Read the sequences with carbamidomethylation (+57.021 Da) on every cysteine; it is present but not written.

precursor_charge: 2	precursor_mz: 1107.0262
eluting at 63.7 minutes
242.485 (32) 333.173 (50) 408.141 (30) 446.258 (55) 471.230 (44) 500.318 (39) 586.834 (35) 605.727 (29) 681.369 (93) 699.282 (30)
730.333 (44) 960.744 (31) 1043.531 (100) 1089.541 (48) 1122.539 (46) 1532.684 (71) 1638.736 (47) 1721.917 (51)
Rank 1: GRQEPIPSDAAQEMQELGEK
Assignment confidence: good, 90%
Mods: none
Explained intensity: 46%
Backbone bonds with an ion: 6 of 19
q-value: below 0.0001
Source protein: FYVE and coiled-coil domain-containing protein 1 (FYCO1, Q9BQS8)
Precursor neutral mass: 2212.038 Da
Residues whose order the peaks leave open: G1-E4, P5-I6, P7-A11, Q12-Q15, G18-K20
Peak identities: y3 333.17 | y4 446.26 | y14 1532.68 | b4 471.23 | b6 681.37 | b11 1122.54 | b15 1638.74

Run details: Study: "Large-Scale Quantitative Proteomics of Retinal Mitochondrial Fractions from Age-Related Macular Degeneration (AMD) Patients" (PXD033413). organism=Homo sapiens. The sample: material: retinal pigment epithelium, organelle-enriched fraction; clinical group: early AMD (Minnesota Grading System stage 2). Digestion of the proteins employed trypsin. Tandem mass spectra were obtained on Orbitrap Fusion Lumos.